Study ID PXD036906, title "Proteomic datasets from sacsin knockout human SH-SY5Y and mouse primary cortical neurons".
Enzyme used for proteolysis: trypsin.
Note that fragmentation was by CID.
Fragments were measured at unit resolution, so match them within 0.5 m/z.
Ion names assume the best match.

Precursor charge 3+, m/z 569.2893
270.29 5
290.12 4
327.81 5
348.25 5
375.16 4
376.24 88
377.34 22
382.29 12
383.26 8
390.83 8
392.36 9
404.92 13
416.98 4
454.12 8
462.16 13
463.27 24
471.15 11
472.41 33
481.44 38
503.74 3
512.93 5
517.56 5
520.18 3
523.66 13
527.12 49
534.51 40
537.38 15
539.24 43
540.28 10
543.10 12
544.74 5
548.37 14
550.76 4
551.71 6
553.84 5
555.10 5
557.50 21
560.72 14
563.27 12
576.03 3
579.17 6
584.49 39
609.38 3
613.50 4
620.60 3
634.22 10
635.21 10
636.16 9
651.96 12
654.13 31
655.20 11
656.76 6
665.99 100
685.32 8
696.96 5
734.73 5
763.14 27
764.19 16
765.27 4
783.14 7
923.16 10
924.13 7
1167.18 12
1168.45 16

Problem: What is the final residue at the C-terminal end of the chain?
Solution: K, lysine.

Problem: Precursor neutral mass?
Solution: 1704.846 Da, calculated as (m/z − 1.00728) × 3.

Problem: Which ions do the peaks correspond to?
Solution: {"y2++": 270.29, "y1": 376.24, "y1 13C": 377.34, "b4++": 382.29, "y4++": 392.36, "b2-NH3": 454.12, "b5++": 462.16, "y5-H2O++": 463.27, "b2": 471.15, "y5++": 472.41, "b6++": 527.12, "y2": 539.24, "y2 13C": 540.28, "parent-H2O+++": 563.27, "b7++": 584.49, "b3": 634.22, "y3": 654.13, "y3 13C": 655.20, "b8-H2O++": 656.76, "b8++": 665.99, "b4": 763.14, "b4 13C": 764.19, "y4": 783.14, "b5": 923.16, "b5 13C": 924.13}

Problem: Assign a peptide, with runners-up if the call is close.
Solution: (tmt)-LQYEC(cam)EDYK(tmt)
Confidence: near certain
Close rivals: none found

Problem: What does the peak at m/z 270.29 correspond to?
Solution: That's y2++ at m/z 270.29, in other words the last 2 residues (YK), charge 2+.

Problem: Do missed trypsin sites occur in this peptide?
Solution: There are none.